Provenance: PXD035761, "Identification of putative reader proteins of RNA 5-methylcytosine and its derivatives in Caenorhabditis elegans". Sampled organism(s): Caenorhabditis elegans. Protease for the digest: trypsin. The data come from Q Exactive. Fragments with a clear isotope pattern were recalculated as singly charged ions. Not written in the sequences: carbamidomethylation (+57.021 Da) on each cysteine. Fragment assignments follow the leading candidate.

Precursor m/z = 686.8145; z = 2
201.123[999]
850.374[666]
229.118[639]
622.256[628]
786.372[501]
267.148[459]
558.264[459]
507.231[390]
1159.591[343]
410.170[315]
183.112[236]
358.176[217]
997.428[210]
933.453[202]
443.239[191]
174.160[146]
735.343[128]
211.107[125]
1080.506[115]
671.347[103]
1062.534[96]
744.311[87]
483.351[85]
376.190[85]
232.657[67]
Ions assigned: y7 = 850.374; y8 +F = 997.428; b3 +LFD = 376.190; b6 +FPD = 735.343; b3-H2O = 358.176
ID: LFDFPDFCPSK, 75%; else LDFFPDFCPSK, 10%
These differ by one swap of neighbours.
Neutral mass: 1371.614 Da